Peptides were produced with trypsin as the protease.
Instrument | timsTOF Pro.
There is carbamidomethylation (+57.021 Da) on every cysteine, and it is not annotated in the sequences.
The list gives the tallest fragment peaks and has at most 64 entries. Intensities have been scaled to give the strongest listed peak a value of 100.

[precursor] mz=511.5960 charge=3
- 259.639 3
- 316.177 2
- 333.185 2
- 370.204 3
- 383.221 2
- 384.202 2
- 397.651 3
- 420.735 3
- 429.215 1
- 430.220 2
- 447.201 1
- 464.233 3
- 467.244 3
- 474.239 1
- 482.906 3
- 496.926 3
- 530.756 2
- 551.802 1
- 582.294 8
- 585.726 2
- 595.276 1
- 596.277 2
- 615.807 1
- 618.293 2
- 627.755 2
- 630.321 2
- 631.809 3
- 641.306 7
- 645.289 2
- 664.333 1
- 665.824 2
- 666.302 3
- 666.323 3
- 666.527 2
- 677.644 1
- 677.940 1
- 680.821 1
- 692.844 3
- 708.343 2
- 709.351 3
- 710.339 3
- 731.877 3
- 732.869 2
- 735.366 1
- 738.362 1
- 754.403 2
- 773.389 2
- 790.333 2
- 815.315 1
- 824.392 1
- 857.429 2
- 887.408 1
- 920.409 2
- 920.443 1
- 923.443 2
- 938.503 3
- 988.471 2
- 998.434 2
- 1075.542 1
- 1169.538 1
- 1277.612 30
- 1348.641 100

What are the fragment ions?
{"333.19": "y_3 +TGR", "464.23": "y_4 +M", "595.28": "y_5 +M", "708.34": "y_6 +L", "920.44": "y_8 +PD", "582.29": "y_10++ +SR", "1277.61": "y_11 +N", "1348.64": "y_12 +A", "370.20": "b_4", "938.50": "b_9", "447.20": "y_4-NH3", "665.82": "y_12-H2O++", "666.32": "y_12-NH3++"}

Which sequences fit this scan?
#1 ALANSRPDLMMTGR - confident, 99%

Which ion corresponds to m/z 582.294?
m/z 582.294 represents y_10++, namely the last 10 residues (SRPDLMMTGR), charge 2+.

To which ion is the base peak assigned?
That's y_12 at m/z 1348.641, in other words the last 12 residues (ANSRPDLMMTGR), charge 1+.

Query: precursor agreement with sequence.
We calculate m/z 511.5939, so the error is +4.1 ppm.

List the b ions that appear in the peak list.
b4 and b9.